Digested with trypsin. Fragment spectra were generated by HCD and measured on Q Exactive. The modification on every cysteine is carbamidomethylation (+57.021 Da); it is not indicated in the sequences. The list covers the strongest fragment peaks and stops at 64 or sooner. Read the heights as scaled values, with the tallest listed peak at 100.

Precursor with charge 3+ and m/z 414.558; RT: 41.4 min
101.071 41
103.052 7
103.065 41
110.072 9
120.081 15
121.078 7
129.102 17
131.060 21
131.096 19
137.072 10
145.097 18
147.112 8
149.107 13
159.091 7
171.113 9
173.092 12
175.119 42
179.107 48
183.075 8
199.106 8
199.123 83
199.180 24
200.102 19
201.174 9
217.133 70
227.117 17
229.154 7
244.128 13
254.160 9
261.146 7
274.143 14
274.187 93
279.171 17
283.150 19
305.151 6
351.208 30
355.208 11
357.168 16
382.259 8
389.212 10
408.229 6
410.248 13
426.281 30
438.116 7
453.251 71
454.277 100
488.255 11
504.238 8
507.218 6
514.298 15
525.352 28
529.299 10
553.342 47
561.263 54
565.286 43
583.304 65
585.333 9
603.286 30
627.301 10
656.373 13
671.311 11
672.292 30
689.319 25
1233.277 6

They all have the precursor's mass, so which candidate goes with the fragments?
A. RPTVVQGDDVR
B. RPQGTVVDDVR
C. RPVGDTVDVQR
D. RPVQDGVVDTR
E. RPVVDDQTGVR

Answer: A

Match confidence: 0.99
Identified fragments: [(175.119, "y1"), (274.187, "y2"), (389.212, "y3"), (504.238, "y4"), (561.263, "y5"), (689.319, "y6"), (254.160, "b2"), (355.208, "b3"), (454.277, "b4"), (553.342, "b5"), (671.311, "y6-H2O"), (672.292, "y6-NH3"), (426.281, "a4"), (525.352, "a5"), (101.071, "immonium Q")]